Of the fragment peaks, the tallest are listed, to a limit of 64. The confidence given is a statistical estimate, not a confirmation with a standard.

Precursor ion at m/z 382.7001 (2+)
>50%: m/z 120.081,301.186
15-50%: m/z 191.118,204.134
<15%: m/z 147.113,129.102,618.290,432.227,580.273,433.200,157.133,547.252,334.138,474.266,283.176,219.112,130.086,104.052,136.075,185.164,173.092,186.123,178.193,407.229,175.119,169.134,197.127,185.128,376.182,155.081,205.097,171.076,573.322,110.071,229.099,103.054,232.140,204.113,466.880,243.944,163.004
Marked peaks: 147.113 y1 +K, 204.134 y2 +G, 376.182 y4 +GD, 433.200 y5 +G, 580.273 y6 +F, 185.128 b2 +LA, 618.290 b7, 129.102 y1-H2O, 130.086 y1-NH3, 186.123 y2-H2O, 157.133 a2, 191.118 int(AF-CO), 205.097 int(FG), 219.112 int(AF), 120.081 F immonium
Peptide: LAFGGDGK, probability 98%
Mods: none | Calculated monoisotopic mass: 763.3865 Da | Neutral mass: 763.386 Da | Residues whose order the peaks leave open: L1-A2, G5-D6

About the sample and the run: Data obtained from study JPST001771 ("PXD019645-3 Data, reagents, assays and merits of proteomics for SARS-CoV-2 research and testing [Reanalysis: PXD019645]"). Sample conditions: material: cells. Proteolytic enzyme: trypsin. MS instrument: Orbitrap Fusion Lumos.